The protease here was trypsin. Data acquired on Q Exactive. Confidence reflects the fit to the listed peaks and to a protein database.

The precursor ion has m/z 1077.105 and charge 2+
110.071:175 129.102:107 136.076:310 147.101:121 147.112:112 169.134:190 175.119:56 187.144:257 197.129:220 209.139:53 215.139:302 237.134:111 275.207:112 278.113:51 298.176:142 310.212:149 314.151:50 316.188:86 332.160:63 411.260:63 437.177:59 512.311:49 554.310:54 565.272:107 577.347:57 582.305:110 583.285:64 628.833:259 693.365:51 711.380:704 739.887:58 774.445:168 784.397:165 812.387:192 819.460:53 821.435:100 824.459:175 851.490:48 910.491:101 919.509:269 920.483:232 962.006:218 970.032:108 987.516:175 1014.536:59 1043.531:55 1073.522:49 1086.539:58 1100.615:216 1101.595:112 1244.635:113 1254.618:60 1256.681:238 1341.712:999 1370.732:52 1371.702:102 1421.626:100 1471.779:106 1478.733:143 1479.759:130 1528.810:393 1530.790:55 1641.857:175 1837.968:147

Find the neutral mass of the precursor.
That works out to 2152.195 Da: (m/z − 1.00728) × 2.

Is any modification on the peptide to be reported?
No, nothing to report.

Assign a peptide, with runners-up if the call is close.
TLTPVLGTNGVIYLPSHDKK
How sure: very strong

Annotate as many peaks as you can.
m/z 147.11: y1
m/z 275.21: y2
m/z 711.38: y6
m/z 824.46: y7
m/z 987.52: y8
m/z 1100.62: y9
m/z 1256.68: y11
m/z 1370.73: y12
m/z 1471.78: y13
m/z 1528.81: y14
m/z 919.51: y17^2
m/z 970.03: y18^2
m/z 215.14: b2
m/z 316.19: b3
m/z 512.31: b5
m/z 129.10: y1-H2O
m/z 693.37: y6-H2O
m/z 910.49: y17-H2O^2
m/z 197.13: b2-H2O
m/z 298.18: b3-H2O
m/z 187.14: a2
m/z 310.21: PVL internal
m/z 411.26: LTPV internal
m/z 437.18: PSHD internal
m/z 565.27: PSHDK internal
m/z 110.07: imm H
m/z 136.08: imm Y